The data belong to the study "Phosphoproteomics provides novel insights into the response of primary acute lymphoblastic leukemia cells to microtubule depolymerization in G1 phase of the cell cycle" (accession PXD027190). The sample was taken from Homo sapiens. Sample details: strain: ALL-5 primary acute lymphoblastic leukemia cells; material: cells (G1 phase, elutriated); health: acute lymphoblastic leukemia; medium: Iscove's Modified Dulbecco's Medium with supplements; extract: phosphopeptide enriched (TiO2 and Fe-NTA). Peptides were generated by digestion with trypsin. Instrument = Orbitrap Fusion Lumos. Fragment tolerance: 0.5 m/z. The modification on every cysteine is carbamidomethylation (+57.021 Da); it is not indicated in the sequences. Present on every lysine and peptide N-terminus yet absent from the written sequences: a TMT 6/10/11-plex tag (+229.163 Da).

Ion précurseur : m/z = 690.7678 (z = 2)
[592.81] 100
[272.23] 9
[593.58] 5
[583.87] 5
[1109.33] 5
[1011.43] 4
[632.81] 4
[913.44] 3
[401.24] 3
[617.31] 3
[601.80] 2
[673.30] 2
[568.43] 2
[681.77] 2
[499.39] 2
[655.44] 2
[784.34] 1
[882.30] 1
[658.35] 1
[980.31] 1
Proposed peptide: EAS[+79.9663]S[+79.9663]SEEPR (confidence 0.80); else EAS[+79.9663]SS[+79.9663]EEPR (confidence 0.10)
Same sequence; the site is what is uncertain.
Protein: NK-tumor recognition protein (NKTR, P30414)
Location: 241-249
Protein's organism: Homo sapiens
Fragment annotation for the leading candidate: y2 (272.23); y3 (401.24); b3-H3PO4 (499.39); y5 (617.31); parent-H2O²⁺ (681.77); y6 (784.34); b6-H3PO4 (882.30); b6 (980.31); b7-H3PO4 (1011.43); b7 (1109.33)